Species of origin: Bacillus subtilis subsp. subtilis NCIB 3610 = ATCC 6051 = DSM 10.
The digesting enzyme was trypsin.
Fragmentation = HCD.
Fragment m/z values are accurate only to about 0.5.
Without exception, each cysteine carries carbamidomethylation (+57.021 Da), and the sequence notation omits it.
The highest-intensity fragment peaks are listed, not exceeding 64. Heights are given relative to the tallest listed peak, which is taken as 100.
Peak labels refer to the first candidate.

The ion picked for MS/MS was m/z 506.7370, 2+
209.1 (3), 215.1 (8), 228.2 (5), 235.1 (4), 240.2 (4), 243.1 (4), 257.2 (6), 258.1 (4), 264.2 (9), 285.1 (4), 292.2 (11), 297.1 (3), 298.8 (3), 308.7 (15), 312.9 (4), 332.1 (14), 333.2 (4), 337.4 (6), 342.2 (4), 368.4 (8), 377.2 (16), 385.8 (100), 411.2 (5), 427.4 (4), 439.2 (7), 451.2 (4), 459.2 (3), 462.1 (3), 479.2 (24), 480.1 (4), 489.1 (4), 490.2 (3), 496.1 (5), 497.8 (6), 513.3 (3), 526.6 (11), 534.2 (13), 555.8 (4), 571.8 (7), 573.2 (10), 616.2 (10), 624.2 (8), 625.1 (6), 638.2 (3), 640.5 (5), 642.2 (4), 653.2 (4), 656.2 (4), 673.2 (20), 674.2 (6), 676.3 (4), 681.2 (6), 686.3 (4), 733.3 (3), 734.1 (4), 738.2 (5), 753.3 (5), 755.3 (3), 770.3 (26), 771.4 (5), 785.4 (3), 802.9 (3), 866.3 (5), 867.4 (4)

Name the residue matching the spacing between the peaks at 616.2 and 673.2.
Taking the difference yields 57.0, in agreement with glycine (G), residue mass 57.0.

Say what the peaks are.
332.1,y3 +GQK
479.2,y4 +F
616.2,y5 +H
308.7,y5 2+
673.2,y6 +G
770.3,y7 +P
385.8,y7 2+
243.1,b2 +[Gln->pyro-Glu]-QM
534.2,b5 +PGH
681.2,b6 +F
738.2,b7 +G
866.3,b8 +Q
462.1,y4-NH3
753.3,y7-NH3
480.1,y4 isotope
674.2,y6 isotope
771.4,y7 isotope
867.4,b8 isotope

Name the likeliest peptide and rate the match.
[Gln->pyro-Glu]-QMPGHFGQK
Estimated confidence: 0.99

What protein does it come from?
2-oxoisovalerate dehydrogenase subunit alpha (bfmBAA, P37940), residues 106 to 114.

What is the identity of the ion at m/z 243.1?
What appears at m/z 243.1 is b2, namely the first 2 residues (QM), charge 1+.

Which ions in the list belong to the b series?
b2, b5, b6, b7 and b8.

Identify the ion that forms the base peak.
The ion observed at m/z 385.8 is y7 2+. It represents the last 7 residues (PGHFGQK), charge 2+.